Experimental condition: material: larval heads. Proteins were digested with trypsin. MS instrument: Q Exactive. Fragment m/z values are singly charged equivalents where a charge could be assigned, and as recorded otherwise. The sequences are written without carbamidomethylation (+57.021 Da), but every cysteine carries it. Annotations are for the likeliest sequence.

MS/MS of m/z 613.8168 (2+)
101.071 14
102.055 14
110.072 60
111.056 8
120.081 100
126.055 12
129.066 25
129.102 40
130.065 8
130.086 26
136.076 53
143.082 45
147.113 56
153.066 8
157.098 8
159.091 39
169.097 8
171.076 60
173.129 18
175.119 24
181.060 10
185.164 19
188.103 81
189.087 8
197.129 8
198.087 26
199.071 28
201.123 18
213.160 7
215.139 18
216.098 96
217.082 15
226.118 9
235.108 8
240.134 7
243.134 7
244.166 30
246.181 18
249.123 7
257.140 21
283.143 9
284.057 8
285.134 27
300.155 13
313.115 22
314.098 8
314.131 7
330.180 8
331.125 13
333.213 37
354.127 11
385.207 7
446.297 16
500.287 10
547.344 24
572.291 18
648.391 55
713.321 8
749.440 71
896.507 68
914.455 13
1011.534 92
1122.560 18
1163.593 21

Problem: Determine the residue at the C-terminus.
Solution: The residue is lysine (K).

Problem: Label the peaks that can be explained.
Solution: y1 +K (147.113), y2 +V (246.181), y3 +S (333.213), y4 +L (446.297), y5 +T (547.344), y6 +T (648.391), y7 +T (749.440), y8 +F (896.507), y9 +D (1011.534), b2 +NT (216.098), b3 +D (331.125), y1-H2O (129.102), y1-NH3 (130.086), b2-H2O (198.087), b2-NH3 (199.071), b3-H2O (313.115), b3-NH3 (314.098), a2 (188.103), internal LS-CO (173.129), internal TD-CO (189.087), internal TL-H2O (197.129), internal LS (201.123), internal TL (215.139), internal TD (217.082), internal FT (249.123), immonium F (120.081)

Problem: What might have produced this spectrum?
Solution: NTDFTTTLSVK
Est. probability: 99%
Not ruled out: none

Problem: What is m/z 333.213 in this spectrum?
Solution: m/z 333.213 is y3: the last 3 residues (SVK), charge 1+.

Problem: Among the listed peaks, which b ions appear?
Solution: b2 and b3.

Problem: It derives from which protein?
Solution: Titin isoform X1 (ttn.2, A0AC58GHF7), residues 21293 to 21303.